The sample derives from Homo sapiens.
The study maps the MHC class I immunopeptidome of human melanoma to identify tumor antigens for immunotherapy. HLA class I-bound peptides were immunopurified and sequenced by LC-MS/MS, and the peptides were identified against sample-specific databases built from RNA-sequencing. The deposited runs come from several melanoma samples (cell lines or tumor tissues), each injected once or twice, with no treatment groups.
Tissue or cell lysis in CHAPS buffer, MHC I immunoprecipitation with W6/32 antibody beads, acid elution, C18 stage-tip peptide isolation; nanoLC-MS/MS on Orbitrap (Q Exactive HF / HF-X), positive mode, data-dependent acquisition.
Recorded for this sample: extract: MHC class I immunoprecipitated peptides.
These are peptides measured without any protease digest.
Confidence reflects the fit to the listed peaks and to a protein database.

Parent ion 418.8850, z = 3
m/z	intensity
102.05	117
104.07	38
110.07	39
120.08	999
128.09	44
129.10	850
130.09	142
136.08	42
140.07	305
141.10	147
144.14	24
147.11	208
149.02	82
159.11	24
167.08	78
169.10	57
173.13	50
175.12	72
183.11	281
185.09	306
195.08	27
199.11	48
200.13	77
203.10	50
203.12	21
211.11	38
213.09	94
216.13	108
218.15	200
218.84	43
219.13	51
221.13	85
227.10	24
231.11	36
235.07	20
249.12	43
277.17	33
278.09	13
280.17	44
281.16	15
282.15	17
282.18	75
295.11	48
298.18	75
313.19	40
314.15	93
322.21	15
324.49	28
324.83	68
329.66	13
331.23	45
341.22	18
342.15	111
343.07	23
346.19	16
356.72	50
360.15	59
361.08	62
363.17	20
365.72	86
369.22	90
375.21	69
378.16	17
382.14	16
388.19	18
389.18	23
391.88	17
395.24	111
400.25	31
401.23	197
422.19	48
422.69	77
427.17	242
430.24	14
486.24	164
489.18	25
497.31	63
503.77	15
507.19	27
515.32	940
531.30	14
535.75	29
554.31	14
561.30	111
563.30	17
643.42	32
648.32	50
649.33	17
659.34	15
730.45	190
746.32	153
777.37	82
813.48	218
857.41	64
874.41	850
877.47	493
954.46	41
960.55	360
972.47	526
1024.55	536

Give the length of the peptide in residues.
11 residues.

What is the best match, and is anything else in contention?
ETFM(+15.99)SKPSIAK
Confidence in the match: confident
Lower-ranked matches: none in contention

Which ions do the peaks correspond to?
147.11 (y1), 218.15 (y2), 331.23 (y3), 515.32 (y5), 643.42 (y6), 322.21 (y6++), 730.45 (y7), 365.72 (y7++), 877.47 (y8), 1024.55 (y9), 563.30 (y10++), 129.10 (y1-H2O), 130.09 (y1-NH3), 401.23 (y4-NH3), 497.31 (y5-H2O), 356.72 (y7-H2O++), 813.48 (y8-CH4SO), 430.24 (y8-H2O++), 960.55 (y9-CH4SO), 503.77 (y9-H2O++), 531.30 (y10-CH4SO++), 213.09 (b2-H2O), 360.15 (b3-H2O), 507.19 (b4-H2O), 102.05 (a1), 203.10 (a2), 280.17 (internal PSI-H2O), 298.18 (internal PSI), 313.19 (internal SKP), 363.17 (internal M(+15.99)SK), 382.14 (internal FM(+15.99)S), 120.08 (imm(F))